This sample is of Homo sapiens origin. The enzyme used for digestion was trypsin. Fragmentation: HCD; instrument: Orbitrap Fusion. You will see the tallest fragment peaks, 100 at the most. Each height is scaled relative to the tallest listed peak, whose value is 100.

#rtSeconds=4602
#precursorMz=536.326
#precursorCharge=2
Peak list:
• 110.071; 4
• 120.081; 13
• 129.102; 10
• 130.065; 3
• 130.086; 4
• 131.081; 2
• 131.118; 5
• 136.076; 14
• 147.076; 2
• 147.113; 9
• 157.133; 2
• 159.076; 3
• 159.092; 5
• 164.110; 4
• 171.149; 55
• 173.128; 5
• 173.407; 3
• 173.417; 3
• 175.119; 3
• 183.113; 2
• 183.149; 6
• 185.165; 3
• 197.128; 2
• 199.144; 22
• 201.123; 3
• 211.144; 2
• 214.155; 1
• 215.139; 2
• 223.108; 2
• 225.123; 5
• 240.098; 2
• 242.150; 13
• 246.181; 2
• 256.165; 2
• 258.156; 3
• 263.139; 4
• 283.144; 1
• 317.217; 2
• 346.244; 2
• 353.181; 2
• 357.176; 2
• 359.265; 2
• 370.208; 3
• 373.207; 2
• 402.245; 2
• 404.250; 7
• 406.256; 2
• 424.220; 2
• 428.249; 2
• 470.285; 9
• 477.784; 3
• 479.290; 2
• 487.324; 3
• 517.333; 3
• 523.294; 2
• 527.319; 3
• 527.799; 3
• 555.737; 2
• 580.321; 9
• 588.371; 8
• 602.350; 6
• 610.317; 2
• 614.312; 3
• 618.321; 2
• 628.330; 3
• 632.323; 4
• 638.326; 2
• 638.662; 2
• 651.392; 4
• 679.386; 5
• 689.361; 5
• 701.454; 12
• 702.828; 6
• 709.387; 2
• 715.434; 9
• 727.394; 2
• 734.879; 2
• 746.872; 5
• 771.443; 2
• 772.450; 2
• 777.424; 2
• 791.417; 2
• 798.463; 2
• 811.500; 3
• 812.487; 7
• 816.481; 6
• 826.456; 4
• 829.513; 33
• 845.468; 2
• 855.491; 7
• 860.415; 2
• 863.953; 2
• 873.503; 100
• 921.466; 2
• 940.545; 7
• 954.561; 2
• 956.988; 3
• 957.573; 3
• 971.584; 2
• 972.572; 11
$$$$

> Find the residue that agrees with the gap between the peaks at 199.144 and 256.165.
Subtraction gives 57.021, which matches the residue mass of glycine (G) (57.021).

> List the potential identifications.
VVGTIDQLVK (99%)

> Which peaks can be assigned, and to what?
147.113  y1
246.181  y2
359.265  y3
487.324  y4
602.350  y5
715.434  y6
816.481  y7
873.503  y8
972.572  y9
199.144  b2
256.165  b3
129.102  y1-18
130.086  y1-17
798.463  y7-18
855.491  y8-18
428.249  y8-18^2
954.561  y9-18
477.784  y9-18^2
171.149  a2
527.319  prec-18^2
131.081  internal-GT-28
159.076  internal-GT
197.128  internal-TI-18
214.155  internal-QL-28
215.139  internal-TI
242.150  internal-QL
357.176  internal-IDQ

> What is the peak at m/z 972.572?
The peak at m/z 972.572 is assigned to y9, which represents the last 9 residues (VGTIDQLVK), charge 1+.

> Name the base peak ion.
You are looking at y8 at m/z 873.503, which corresponds to the last 8 residues (GTIDQLVK), charge 1+.